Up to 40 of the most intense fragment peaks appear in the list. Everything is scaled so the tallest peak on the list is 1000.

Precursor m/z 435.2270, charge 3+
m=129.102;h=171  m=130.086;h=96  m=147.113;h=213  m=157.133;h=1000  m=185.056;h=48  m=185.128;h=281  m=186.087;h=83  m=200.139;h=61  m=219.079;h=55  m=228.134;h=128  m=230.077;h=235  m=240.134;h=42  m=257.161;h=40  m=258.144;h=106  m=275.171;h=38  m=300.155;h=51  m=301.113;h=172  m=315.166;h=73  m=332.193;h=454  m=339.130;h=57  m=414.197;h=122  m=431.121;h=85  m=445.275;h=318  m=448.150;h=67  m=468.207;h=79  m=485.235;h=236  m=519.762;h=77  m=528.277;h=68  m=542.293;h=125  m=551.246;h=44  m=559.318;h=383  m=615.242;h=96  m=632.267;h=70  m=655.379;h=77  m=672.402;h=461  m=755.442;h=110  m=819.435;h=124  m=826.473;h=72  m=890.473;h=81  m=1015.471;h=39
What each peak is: y1-H2O = 129.10, y1-NH3 = 130.09, y1 = 147.11, a2 = 157.13, b2 = 185.13, int. NA = 186.09, int. LN-CO = 200.14, int. AM(+15.99) = 219.08, int. LN = 228.13, int. DN = 230.08, y2-H2O = 257.16, y2-NH3 = 258.14, y2 = 275.17, b3 = 300.16, int. DNA = 301.11, y3-NH3 = 315.17, y3 = 332.19, b4 = 414.20, y4 = 445.28, int. DNAM(+15.99) = 448.15, b5-NH3 = 468.21, b5 = 485.24, y5-NH3 = 542.29, y5 = 559.32, b6-NH3 = 615.24, b6 = 632.27, y6-NH3 = 655.38, y6 = 672.40, y7-CH4SO = 755.44, y7 = 819.44, y8-CH4SO = 826.47, y8 = 890.47
Assignment: ALDNAM(+15.99)LNIGQK [confident]
Mods: oxidation on M6
Chemical formula: C54H94N16O19S
Error: -0.8 ppm
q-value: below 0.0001
From protein: Alpha-1,4 glucan phosphorylase (SMACR_09126, A0A8S8ZGG3)
Order not shown by the fragments: A1-L2

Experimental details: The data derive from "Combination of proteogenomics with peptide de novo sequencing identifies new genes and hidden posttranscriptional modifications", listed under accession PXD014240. The material is from Sordaria macrospora. Sample details: strain: R19027 (wild type); genotype: wild type; genome: PRJNA391581; material: mycelium; time: 7 days; medium: BMM liquid medium; method: trypsin digestion, pH 8. Enzymatic digestion was performed using trypsin.